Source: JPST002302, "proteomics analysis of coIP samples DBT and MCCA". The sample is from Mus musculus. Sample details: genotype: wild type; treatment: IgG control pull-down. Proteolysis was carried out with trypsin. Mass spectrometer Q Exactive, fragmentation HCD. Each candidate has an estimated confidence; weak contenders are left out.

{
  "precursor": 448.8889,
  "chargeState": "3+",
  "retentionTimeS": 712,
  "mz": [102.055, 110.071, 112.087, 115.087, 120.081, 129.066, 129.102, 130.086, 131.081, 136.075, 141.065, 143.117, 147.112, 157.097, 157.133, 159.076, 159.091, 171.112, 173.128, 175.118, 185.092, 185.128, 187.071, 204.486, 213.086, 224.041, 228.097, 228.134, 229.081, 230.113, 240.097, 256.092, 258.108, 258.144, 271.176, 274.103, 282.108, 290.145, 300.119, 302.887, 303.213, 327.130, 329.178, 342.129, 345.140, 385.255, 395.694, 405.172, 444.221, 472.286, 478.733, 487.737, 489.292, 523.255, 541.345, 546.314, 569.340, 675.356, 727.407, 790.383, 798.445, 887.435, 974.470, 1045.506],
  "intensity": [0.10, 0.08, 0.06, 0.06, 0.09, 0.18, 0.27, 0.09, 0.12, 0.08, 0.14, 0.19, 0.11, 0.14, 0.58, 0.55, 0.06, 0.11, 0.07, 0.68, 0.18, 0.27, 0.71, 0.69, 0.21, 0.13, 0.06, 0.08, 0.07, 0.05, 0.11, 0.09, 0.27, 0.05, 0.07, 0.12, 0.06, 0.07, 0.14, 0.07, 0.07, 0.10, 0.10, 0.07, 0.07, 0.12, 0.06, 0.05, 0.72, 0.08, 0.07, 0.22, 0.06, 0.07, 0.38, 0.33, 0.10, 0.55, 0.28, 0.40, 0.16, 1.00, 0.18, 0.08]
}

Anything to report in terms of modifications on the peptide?
The answer is no.

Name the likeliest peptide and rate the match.
IADASPDEGWKR
Estimated probability: 0.99

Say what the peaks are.
y1 at 175.12; y2 at 303.21; y3 at 489.29; y4 at 546.31; y5 at 675.36; y6 at 790.38; y6(2+) at 395.69; y7 at 887.44; y7(2+) at 444.22; y8 at 974.47; y8(2+) at 487.74; y9 at 1045.51; y9(2+) at 523.26; b2 at 185.13; y5-H2O(2+) at 329.18; y8-H2O(2+) at 478.73; a2 at 157.13; internal-AS-CO at 131.08; internal-AS-H2O at 141.07; internal-SP-CO at 157.10; internal-AS at 159.08; internal-SP at 185.09; internal-AD at 187.07; internal-PD at 213.09; internal-DAS-H2O at 256.09; internal-ADA at 258.11; internal-DAS at 274.10; internal-SPD-H2O at 282.11; internal-SPD at 300.12; internal-PDE at 342.13; internal-ADAS at 345.14; imm(E) at 102.06; imm(R-NH3) at 112.09; imm(W) at 159.09

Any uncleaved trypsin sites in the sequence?
Missed after K11; count 1.

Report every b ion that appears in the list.
b2.